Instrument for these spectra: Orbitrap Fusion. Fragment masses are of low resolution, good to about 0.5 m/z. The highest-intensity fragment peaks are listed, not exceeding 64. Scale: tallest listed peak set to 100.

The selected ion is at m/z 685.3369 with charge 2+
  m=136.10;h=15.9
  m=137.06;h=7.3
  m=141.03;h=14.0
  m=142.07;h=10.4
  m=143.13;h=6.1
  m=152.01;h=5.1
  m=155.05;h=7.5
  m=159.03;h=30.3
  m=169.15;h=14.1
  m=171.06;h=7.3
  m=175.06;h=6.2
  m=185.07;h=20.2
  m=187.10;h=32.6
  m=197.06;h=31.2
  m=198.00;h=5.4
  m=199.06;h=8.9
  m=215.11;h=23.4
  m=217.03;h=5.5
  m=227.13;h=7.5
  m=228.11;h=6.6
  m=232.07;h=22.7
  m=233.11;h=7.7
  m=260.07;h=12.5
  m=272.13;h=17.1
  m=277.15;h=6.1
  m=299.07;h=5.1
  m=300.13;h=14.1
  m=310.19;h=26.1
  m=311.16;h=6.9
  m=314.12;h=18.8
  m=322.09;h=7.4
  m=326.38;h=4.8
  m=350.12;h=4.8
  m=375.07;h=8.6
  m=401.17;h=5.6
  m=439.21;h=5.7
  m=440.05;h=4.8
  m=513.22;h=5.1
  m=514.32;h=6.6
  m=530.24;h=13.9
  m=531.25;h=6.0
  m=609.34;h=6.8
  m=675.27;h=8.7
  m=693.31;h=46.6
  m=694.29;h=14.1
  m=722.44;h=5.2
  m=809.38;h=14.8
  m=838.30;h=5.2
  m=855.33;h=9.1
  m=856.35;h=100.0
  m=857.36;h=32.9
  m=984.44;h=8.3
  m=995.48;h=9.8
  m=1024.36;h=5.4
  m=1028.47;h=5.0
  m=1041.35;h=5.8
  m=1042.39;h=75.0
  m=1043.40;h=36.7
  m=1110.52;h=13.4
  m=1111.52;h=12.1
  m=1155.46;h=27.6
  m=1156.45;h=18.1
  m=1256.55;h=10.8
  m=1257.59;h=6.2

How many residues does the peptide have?
Length: 10 residues.

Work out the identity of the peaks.
856.35 y6
1042.39 y7
693.31 y5
1043.40 y7 13C
857.36 y6 13C
187.10 a2
197.06 b2-H2O
159.03 immonium W
1155.46 y8
310.19 b3-H2O
215.11 b2
185.07 y1
314.12 y2
1156.45 y8 13C
136.10 immonium Y
300.13 a3
694.29 y5 13C
530.24 y4
1256.55 y9
675.27 y5-H2O
514.32 b4
1257.59 y9 13C
531.25 y4 13C
1024.36 y7-H2O
838.30 y6-H2O
513.22 y4-NH3
1028.47 a8

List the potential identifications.
LTLWYYSEER[+10.0083], confident, 99%

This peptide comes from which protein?
Extended synaptotagmin-1 (ESYT1, Q9BSJ8), residues 977 to 986.

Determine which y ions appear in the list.
y1, y2, y4, y5, y6, y7, y8 and y9.